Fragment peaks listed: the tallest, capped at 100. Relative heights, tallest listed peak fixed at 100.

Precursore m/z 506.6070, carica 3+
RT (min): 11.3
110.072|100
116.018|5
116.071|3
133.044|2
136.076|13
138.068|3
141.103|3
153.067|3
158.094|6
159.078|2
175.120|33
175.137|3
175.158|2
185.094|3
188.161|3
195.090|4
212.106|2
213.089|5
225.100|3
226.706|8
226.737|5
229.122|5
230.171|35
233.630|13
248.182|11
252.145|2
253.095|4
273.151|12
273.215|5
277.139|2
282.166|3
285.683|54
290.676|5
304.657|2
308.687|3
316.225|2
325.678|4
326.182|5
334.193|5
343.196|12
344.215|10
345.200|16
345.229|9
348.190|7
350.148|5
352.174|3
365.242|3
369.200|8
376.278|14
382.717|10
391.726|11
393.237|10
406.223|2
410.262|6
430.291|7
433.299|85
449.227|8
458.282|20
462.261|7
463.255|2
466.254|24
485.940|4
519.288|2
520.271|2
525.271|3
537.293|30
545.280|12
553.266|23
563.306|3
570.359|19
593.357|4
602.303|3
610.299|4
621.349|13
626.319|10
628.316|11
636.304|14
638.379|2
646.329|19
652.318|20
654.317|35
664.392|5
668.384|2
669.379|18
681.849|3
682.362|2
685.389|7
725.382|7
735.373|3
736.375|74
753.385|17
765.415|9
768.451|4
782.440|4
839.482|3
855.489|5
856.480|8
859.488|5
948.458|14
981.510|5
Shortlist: {"[+229.1629]-DLYDPDHGK[+229.1629]": "high, 90%"}
Modifications: a TMT 6/10/11-plex tag on the N-terminus and a TMT 6/10/11-plex tag on K9
Error: +4.2 ppm
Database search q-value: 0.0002
Measured neutral mass: 1516.799 Da
Residues whose order the peaks leave open: none
Assignments: 110.072: immonium H | 433.299: y2 | 736.375: b4 | 285.683: y3²⁺ | 230.171: whole tag | 458.282: b2 | 570.359: y3 | 345.200: b1 | 948.458: b6 | 376.278: y1 | 621.349: b3 | 136.076: immonium Y | 343.196: y4²⁺ | 391.726: y5²⁺ | 382.717: y5-H2O²⁺ | 765.415: y5-NH3 | 430.291: a2 | 685.389: y4 | 334.193: y4-H2O²⁺ | 350.148: int(PDH) | 213.089: int(DP) | 195.090: int(HG) | 253.095: int(DH) | 593.357: a3 | 782.440: y5 | 225.100: int(DH-CO) | 185.094: int(DP-CO)

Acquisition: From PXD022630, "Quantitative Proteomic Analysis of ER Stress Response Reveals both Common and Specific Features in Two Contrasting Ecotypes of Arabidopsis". Source species: Arabidopsis thaliana. Recorded for this sample: material: whole seedlings. The enzyme used for digestion was trypsin. Data were collected with HCD fragmentation on Q Exactive.